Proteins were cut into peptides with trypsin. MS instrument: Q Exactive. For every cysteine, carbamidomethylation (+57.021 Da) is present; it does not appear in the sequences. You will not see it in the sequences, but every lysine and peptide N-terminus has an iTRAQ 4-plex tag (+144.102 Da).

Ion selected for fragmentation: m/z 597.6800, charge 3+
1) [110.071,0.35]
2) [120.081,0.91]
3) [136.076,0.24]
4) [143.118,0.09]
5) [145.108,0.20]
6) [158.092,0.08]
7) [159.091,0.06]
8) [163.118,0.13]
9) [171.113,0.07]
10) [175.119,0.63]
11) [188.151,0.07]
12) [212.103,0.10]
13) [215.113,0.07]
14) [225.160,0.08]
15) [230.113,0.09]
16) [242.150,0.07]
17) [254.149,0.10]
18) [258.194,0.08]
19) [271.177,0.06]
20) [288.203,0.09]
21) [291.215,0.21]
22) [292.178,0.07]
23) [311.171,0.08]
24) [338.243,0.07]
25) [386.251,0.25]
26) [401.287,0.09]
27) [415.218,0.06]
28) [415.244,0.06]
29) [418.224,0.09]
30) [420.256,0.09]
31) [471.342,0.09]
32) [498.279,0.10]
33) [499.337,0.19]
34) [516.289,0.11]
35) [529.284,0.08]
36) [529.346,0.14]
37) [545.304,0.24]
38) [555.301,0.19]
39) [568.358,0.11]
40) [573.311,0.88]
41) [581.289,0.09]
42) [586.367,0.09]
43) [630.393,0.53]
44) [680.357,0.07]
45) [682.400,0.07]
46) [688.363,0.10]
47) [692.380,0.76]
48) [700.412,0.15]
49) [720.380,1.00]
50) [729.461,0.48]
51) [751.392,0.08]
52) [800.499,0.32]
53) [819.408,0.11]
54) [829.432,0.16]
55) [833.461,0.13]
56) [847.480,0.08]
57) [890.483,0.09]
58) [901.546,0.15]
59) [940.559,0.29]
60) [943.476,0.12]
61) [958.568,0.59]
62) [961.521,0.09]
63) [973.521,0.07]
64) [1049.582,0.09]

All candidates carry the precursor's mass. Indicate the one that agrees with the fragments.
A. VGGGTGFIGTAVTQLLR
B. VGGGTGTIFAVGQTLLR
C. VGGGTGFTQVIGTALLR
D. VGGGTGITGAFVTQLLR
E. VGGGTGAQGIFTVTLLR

Answer: A (VGGGTGFIGTAVTQLLR).

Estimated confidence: 99%
Assigned peaks: 120.081 immonium F, 143.118 int IG-CO, 145.108 cleaved tag, 158.092 y1-NH3, 171.113 int IG, 175.119 y1, 212.103 int TQ-H2O, 230.113 int TQ, 242.150 int QL, 271.177 y2-NH3, 288.203 y2, 401.287 y3, 415.244 b4, 498.279 b5-H2O, 516.289 b5, 529.346 y4, 555.301 b6-H2O, 573.311 b6, 630.393 y5, 692.380 a7, 720.380 b7, 729.461 y6, 800.499 y7, 833.461 b8, 890.483 b9, 901.546 y8, 940.559 y9-H2O, 958.568 y9, 973.521 b10-H2O